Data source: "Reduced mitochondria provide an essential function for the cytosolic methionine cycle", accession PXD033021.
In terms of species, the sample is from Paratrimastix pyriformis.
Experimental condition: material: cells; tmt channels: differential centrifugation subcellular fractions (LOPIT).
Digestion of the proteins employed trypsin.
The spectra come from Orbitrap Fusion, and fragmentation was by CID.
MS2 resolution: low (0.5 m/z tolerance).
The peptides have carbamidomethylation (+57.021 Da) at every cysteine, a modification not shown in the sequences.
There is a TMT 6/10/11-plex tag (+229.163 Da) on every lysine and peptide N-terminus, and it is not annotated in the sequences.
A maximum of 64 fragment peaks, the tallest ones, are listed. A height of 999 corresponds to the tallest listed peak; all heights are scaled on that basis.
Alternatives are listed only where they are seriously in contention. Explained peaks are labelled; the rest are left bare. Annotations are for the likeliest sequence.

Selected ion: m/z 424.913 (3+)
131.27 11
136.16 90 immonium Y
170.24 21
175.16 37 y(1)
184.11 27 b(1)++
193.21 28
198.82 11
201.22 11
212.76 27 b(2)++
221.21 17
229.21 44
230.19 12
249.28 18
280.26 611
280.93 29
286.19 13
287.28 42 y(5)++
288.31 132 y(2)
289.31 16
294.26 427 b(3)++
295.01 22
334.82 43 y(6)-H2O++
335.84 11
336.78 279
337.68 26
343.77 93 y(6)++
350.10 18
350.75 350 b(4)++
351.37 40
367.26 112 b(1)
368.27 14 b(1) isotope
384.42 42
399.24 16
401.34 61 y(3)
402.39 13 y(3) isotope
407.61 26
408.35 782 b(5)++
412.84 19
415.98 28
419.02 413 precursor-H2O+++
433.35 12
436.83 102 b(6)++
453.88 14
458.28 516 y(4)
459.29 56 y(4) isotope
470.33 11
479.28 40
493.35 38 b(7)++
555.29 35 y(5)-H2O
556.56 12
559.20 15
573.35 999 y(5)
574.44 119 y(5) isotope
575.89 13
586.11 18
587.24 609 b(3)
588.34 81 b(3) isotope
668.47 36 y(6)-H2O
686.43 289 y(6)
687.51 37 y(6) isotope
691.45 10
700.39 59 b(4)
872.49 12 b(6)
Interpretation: HGYLDGLLR (prob. 99%)
Formula: C55[13C]4H94N15[15N]O15
Calculated mass: 1271.7189 Da
Bond coverage: 8 of 8
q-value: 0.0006
From protein: V-type proton ATPase subunit (PAPYR_3653, A0ABQ8UM46)
Position in protein: 8-16
Residues whose order the peaks leave open: none